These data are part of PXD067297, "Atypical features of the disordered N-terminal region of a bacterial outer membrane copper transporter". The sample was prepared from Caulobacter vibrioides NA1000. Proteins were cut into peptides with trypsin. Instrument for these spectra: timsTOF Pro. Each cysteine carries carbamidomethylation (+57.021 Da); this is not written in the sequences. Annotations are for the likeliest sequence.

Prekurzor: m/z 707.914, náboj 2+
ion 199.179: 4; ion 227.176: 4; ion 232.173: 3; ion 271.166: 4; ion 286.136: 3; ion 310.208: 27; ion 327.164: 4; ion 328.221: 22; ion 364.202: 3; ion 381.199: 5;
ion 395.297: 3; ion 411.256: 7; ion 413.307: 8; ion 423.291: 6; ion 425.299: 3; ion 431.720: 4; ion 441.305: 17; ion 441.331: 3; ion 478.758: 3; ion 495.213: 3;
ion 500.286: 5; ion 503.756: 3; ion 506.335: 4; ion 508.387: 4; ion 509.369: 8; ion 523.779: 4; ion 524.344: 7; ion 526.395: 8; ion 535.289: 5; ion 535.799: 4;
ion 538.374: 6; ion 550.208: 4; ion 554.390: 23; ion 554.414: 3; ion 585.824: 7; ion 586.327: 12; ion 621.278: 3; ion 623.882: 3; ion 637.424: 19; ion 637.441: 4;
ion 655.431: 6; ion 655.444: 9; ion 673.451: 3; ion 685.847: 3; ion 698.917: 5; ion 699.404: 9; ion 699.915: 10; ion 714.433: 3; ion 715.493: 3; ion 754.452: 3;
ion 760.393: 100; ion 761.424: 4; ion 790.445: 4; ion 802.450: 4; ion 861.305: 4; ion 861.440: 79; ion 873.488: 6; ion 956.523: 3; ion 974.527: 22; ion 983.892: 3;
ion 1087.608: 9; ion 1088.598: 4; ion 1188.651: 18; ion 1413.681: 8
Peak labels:
199.179 a2
227.176 b2
310.208 b3-H2O
327.164 TPQ internal
328.221 b3
423.291 b4-H2O
441.305 b4
478.758 y9-H2O^2+
526.395 a5
535.289 y5
535.799 y10-NH3^2+
554.390 b5
585.824 y11-H2O^2+
586.327 y11-NH3^2+
637.424 b6-H2O
655.444 b6
698.917 precursor-H2O^2+
699.404 precursor-NH3^2+
760.393 y7
861.440 y8
956.523 y9-H2O
974.527 y9
1087.608 y10
1188.651 y11
Possible peptides:
* LLTLLTPQTASTR - 99%
Chemical formula: C62H111N17O20
Calculated monoisotopic mass: 1413.8191 Da
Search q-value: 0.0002